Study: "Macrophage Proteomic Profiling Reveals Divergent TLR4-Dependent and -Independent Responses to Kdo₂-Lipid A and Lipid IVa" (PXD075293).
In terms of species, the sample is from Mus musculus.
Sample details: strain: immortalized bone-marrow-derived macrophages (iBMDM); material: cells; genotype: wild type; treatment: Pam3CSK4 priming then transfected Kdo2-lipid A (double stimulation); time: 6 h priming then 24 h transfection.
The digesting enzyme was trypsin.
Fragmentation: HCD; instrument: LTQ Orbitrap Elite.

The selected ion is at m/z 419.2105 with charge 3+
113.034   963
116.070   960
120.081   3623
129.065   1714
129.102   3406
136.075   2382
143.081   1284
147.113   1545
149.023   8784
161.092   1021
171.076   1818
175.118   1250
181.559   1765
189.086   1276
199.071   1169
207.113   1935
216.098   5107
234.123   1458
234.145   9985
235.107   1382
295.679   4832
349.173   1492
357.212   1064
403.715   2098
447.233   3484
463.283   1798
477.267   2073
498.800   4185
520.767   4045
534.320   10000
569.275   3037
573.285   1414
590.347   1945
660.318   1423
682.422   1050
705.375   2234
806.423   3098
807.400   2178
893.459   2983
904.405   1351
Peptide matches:
* TNFSTDIKDSK (0.99)
PTMs: none
Calculated monoisotopic mass: 1254.6092 Da
Mass error: +0.4 ppm
Intensity explained: 60%
Backbone bonds with an ion: 9 of 10
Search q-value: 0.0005
Observed mass: 1254.610 Da
Order not shown by the fragments: T1-N2
Fragment assignments: 120.08 -> imm(F) | 129.10 -> y1-H2O | 147.11 -> y1 | 161.09 -> internal-ST-CO | 171.08 -> internal-ST-H2O | 189.09 -> internal-ST | 199.07 -> b2-NH3 | 207.11 -> internal-FS-CO | 216.10 -> b2 | 234.15 -> y2 | 235.11 -> internal-FS | 295.68 -> y5++ | 349.17 -> y3 | 357.21 -> internal-DIK | 403.72 -> y7++ | 447.23 -> y8++ | 477.27 -> y4 | 520.77 -> y9++ | 569.28 -> y10-NH3++ | 590.35 -> y5 | 705.38 -> y6 | 806.42 -> y7 | 893.46 -> y8